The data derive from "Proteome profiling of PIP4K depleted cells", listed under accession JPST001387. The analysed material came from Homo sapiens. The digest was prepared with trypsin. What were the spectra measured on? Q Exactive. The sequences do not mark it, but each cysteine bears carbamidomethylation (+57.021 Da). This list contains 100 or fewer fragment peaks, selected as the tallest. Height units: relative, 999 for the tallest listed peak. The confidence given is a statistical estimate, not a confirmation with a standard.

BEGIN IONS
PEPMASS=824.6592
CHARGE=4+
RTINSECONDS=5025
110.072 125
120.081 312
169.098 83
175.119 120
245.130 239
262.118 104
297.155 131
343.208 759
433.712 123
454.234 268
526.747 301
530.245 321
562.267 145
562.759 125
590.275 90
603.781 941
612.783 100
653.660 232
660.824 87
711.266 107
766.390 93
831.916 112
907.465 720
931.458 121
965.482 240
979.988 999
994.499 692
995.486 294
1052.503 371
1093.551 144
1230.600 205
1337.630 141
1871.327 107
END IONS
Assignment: FPVPHNGSSEATLPAQMSTLHVSPPPSADPAR
Confidence: fairly confident
Elemental formula: C144H223N41O46S; Calculated mass: 3294.6092 Da; Precursor mass error: -0.4 ppm; Share of listed intensity explained: 79%; Backbone bonds with an ion: 14 of 31; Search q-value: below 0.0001; Protein: PDZ and LIM domain protein 4 (PDLIM4, P50479); Protein positions: 143-174; Taxon: Homo sapiens; Stretches of unproven order: F1-P2, V3-E10, A15-Q16, S18-L20, P24-D29, P30-A31
Fragment ions:
| m/z | ion |
|---|---|
| 175.119 | y1 |
| 343.208 | y3 |
| 907.465 | y9 |
| 454.234 | y9++ |
| 994.499 | y10 |
| 1093.551 | y11 |
| 1230.600 | y12 |
| 766.390 | y15++ |
| 831.916 | y16++ |
| 931.458 | y18++ |
| 979.988 | y19++ |
| 653.660 | y19+++ |
| 245.130 | b2 |
| 526.747 | b10++ |
| 562.267 | b11++ |
| 612.783 | b12++ |
| 1337.630 | b13 |
| 603.781 | b12-H2O++ |
| 660.824 | b13-NH3++ |
| 169.098 | internal PA |
| 297.155 | internal PAQ |
| 110.072 | H immonium |
| 120.081 | F immonium |